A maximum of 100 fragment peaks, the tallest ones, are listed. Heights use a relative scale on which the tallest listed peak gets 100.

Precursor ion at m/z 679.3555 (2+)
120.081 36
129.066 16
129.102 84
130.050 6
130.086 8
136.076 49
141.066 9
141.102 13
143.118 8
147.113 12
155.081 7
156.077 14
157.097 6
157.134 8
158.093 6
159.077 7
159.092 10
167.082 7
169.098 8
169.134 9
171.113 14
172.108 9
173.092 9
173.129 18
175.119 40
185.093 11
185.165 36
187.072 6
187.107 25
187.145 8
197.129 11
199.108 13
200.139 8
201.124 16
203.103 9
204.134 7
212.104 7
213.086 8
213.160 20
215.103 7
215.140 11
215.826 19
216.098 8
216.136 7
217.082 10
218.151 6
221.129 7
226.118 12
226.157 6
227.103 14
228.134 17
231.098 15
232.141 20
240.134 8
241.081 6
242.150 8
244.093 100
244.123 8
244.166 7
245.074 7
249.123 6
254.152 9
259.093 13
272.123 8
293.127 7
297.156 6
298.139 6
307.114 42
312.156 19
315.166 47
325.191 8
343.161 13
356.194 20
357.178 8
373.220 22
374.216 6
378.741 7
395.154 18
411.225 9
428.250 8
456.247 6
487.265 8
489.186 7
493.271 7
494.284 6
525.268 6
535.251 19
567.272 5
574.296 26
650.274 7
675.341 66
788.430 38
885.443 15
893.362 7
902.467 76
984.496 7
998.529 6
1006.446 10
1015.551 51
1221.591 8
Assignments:
175.119 y1
373.220 y3
487.265 y4
574.296 y5
675.341 y6
788.430 y7
902.467 y8
1015.551 y9
129.066 b2
244.093 b3
343.161 b4
456.247 b5
158.093 y1-NH3
356.194 y3-NH3
885.443 y8-NH3
998.529 y9-NH3
216.098 a3
315.166 a4
428.250 a5
272.123 int. GDV
Proposed peptide: AGDVLNLTSNPTR (confident)
Matched intensity: 37%
Cleavages seen: 10 of 12

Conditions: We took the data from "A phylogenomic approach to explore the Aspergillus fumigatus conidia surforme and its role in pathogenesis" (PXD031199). Experimental condition: material: conidial surface peptides (trypsin shaving); medium: potato dextrose agar. Protease used: trypsin. Acquisition was done on Q Exactive HF.